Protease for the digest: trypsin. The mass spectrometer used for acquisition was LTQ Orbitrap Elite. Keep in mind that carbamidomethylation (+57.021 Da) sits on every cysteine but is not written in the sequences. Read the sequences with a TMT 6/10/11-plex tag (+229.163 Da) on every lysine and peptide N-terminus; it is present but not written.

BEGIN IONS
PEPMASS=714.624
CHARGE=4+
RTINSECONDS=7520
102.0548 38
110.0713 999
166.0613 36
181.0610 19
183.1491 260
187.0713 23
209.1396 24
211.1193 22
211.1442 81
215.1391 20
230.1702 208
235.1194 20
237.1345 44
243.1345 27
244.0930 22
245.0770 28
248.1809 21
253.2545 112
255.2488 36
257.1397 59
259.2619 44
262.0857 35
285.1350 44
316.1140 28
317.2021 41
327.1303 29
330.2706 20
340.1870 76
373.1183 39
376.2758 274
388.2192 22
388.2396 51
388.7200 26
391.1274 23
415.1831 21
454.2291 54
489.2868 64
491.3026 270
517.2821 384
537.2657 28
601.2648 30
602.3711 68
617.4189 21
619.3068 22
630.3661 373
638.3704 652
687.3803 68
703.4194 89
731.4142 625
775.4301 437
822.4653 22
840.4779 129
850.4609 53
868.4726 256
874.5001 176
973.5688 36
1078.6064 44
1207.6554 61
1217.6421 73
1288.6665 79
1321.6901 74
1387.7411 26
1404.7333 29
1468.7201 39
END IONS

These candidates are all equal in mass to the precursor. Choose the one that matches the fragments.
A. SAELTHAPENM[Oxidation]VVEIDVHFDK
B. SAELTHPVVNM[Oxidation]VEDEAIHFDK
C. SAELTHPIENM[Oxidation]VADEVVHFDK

Best fit: C
The counts of b and y ions that match are 12 for A, 11 for B and 20 for C.

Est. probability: 99%
Assignments:
376.28,y1 +K
491.30,y2 +D
638.37,y3 +F
775.43,y4 +H
388.22,y4²⁺
874.50,y5 +V
973.57,y6 +V
1217.64,y8 +DE
1288.67,y9 +A
1387.74,y10 +V
317.20,b1 +S
388.24,b2 +A
517.28,b3 +E
630.37,b4 +L
731.41,b5 +T
868.47,b6 +H
1078.61,b8 +PI
1207.66,b9 +E
1321.69,b10 +N
1468.72,b11 +M[Oxidation]
850.46,b6-H2O
1404.73,b11-CH4SO
489.29,a3
602.37,a4
703.42,a5
840.48,a6
183.15,int(PI-CO)
187.07,int(AD)
209.14,int(VH-CO)
211.14,int(PI)
215.14,int(LT)
235.12,int(HP)
237.13,int(VH)
243.13,int(EL)
244.09,int(EN)
245.08,int(DE)
257.14,int(HF-CO)
262.09,int(NM[Oxidation])
285.14,int(HF)
316.11,int(ADE)
340.19,int(PIE)
373.12,int(ENM[Oxidation]-H2O)
391.13,int(ENM[Oxidation])
415.18,int(VADE)
454.23,int(PIEN)
601.26,int(PIENM[Oxidation])
102.05,imm. E
110.07,imm. H
230.17,intact tag